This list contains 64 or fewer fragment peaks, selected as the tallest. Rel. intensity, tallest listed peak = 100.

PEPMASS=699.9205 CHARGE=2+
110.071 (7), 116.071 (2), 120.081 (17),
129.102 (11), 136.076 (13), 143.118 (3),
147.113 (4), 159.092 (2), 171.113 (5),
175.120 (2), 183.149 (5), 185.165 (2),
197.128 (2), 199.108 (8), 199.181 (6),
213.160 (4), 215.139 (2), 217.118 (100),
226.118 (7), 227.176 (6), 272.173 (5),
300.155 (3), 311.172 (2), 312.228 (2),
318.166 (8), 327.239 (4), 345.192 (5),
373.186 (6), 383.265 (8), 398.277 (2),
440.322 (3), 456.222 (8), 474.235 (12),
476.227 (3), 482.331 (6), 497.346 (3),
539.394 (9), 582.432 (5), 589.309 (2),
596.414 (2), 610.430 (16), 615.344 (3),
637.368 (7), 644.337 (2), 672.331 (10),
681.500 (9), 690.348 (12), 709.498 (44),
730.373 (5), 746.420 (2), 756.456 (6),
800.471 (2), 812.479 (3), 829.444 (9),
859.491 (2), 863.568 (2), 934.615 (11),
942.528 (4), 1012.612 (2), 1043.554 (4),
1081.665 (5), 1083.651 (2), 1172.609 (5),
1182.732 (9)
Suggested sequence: KVVLVAVPGAFTPT
How sure: very strong
Chemical formula: C67H111N15O17; Calculated monoisotopic mass: 1397.8282 Da; Bonds covered: 9 of 13; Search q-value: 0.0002; Protein: Thioredoxin peroxidase (SMACR_02880, A0A8S8ZX63); Measured neutral mass: 1397.826 Da; Specificity: one end was not made by the enzyme; Stretches of unproven order: K1-V3, P8-G9, P13-T14
Peak annotations: 120.081 Imm-F, 143.118 internal VA-CO, 171.113 internal VA, 185.165 internal VL-CO, 197.128 internal VP, 199.108 y2-H2O, 213.160 internal VL, 217.118 y2, 226.118 internal PGA, 300.155 y3-H2O, 312.228 internal VVL, 318.166 y3, 327.239 b3, 373.186 internal PGAF, 383.265 internal VLVA, 440.322 b4, 474.235 internal PGAFT, 539.394 b5, 582.432 a6, 610.430 b6, 672.331 y7-H2O, 681.500 a7, 690.348 y7, 709.498 b7, 863.568 b9, 934.615 b10, 1081.665 b11, 1182.732 b12

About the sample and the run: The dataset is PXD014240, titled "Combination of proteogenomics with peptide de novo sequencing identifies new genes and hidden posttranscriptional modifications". The sample comes from Sordaria macrospora. enzyme=trypsin.